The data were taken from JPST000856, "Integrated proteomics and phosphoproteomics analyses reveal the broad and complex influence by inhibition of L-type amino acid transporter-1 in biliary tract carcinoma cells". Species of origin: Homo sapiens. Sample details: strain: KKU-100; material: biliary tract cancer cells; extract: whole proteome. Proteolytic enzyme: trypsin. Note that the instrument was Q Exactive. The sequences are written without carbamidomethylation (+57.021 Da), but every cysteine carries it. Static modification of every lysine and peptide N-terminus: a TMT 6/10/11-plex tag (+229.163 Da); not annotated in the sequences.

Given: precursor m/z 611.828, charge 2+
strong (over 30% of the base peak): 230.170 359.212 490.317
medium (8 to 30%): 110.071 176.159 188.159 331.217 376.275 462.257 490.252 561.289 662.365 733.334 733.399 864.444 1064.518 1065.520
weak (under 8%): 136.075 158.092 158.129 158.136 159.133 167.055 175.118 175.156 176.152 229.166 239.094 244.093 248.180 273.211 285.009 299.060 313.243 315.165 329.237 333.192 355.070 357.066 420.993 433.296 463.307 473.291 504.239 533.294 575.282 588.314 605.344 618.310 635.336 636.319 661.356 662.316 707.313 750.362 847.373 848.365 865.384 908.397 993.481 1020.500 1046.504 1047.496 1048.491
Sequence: EMAGDNK (prob. 99%)
Formula: C45[13C]8H89N11[15N]2O17S
Calculated mass: 1221.6429 Da
Backbone bonds with an ion: 6 of 6
Organism: Homo sapiens
Stretches of unproven order: none
Fragment ions: 376.28 y1; 490.32 y2; 605.34 y3; 662.37 y4; 733.40 y5; 864.44 y6; 359.21 b1; 490.25 b2; 561.29 b3; 618.31 b4; 733.33 b5; 847.37 b6; 473.29 y2-NH3; 588.31 y3-NH3; 331.22 a1; 462.26 a2; 533.29 a3; 244.09 AGD internal; 230.17 cleaved tag